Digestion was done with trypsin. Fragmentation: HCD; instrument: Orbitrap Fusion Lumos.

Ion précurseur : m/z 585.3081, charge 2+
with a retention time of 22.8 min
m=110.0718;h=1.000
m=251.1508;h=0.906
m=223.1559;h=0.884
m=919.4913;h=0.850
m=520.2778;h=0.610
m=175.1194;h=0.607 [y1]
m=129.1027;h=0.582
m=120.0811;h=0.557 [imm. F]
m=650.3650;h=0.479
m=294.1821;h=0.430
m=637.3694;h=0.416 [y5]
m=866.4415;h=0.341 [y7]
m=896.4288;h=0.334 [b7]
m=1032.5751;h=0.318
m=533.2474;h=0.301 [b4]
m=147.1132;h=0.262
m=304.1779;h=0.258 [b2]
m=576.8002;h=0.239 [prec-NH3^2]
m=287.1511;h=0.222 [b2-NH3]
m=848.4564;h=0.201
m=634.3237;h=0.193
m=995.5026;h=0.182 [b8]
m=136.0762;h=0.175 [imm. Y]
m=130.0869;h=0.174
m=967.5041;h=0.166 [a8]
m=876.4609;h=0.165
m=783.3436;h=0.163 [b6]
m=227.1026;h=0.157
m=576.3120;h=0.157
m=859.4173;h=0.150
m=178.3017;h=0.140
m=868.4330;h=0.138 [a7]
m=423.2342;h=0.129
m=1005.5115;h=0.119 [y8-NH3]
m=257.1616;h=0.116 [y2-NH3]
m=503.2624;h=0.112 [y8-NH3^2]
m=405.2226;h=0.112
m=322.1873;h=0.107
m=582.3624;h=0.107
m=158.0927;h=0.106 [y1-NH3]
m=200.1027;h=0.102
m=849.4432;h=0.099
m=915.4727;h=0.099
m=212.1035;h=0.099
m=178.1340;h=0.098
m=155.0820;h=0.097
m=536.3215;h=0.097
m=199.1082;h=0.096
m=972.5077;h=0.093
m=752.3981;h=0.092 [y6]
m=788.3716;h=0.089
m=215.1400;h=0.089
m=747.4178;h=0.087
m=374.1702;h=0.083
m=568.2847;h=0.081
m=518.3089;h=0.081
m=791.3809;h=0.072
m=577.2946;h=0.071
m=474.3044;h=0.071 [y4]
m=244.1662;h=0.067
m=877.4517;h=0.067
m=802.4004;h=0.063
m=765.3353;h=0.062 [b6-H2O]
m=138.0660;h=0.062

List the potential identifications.
- FRNDYSLVR - near certain